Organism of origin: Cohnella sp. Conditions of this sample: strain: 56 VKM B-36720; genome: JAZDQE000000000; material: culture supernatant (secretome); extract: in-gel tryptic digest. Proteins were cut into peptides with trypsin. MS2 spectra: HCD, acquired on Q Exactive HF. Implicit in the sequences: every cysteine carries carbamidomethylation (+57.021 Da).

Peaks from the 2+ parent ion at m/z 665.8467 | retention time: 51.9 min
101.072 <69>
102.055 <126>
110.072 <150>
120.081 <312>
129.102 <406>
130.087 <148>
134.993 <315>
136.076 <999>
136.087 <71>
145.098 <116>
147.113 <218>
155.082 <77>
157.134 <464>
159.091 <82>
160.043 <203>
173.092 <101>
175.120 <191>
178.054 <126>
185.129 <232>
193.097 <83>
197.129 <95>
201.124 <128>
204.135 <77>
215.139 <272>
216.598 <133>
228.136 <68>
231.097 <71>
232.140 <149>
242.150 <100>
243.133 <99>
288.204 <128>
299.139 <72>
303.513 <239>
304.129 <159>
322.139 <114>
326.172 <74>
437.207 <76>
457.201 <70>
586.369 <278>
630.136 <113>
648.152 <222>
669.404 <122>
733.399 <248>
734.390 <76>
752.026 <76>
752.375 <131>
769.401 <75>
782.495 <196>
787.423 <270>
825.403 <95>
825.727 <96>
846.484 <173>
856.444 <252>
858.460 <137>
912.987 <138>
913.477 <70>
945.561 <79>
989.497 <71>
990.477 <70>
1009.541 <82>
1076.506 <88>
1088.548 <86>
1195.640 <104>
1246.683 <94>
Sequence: ASYYLM[Oxidation]GALLGR, confident
Chemical formula: C60H95N15O17S
Theoretical neutral mass: 1329.6751 Da
Error: +2.8 ppm
Bond coverage: 6 of 11
Observed mass: 1329.679 Da
Residues the ladder does not order: A1-Y3, G7-L10
Peak identities: 175.120 -> y1 | 232.140 -> y2 | 586.369 -> y6 | 733.399 -> y7 | 846.484 -> y8 | 1009.541 -> y9 | 322.139 -> b3 | 669.404 -> y7-CH4SO | 1195.640 -> y11-CH4SO | 304.129 -> b3-H2O | 242.150 -> internal-GAL | 136.076 -> Imm-Y